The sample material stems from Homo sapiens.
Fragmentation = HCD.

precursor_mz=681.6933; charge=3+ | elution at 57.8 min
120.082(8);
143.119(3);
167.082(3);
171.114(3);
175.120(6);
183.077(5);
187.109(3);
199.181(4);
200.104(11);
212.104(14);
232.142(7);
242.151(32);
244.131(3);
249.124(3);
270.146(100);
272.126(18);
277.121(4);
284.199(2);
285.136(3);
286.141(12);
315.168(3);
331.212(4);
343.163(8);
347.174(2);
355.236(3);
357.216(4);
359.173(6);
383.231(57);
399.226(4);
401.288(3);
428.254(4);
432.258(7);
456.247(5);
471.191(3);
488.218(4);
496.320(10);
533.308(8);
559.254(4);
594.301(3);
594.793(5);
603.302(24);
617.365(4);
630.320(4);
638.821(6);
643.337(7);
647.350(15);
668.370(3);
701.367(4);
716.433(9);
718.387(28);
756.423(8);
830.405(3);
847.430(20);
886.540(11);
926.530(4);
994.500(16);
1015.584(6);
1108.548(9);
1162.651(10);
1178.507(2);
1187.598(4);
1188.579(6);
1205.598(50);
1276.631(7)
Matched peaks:
| m/z | ion |
|---|---|
| 175.120 | y1 |
| 232.142 | y2 |
| 331.212 | y3 |
| 432.258 | y4 |
| 533.308 | y5 |
| 647.350 | y6 |
| 718.387 | y7 |
| 847.430 | y8 |
| 994.500 | y9 |
| 1108.548 | y10 |
| 1205.598 | y11 |
| 603.302 | y11++ |
| 1276.631 | y12 |
| 638.821 | y12++ |
| 270.146 | b3 |
| 383.231 | b4 |
| 496.320 | b5 |
| 668.370 | b7 |
| 630.320 | y6-NH3 |
| 701.367 | y7-NH3 |
| 830.405 | y8-NH3 |
| 1188.579 | y11-NH3 |
| 594.301 | y11-H2O++ |
| 594.793 | y11-NH3++ |
| 242.151 | a3 |
| 355.236 | a4 |
| 143.119 | int. GL-CO |
| 171.114 | int. GL |
| 212.104 | int. PN |
| 249.124 | int. FE-CO |
| 272.126 | int. GDV |
| 277.121 | int. FE |
| 284.199 | int. GLL |
| 286.141 | int. LGD |
| 343.163 | int. GDVA |
| 359.173 | int. PNF |
| 399.226 | int. LLGD |
| 488.218 | int. PNFE |
| 559.254 | int. PNFEA |
| 120.082 | immonium F |
Sequence: [+42.0106]-GGLLLGDVAPNFEANTTVGR, probability 0.99
Mods: acetylation on the N-terminus | Monoisotopic mass: 2042.0433 Da | Error: +7.2 ppm | Explained intensity: 82% | Backbone bonds with an ion: 16 of 19 | From protein: Peroxiredoxin-6 (PRDX6, P30041) | Residues: 3-22 | Organism: Homo sapiens | Measured neutral mass: 2042.058 Da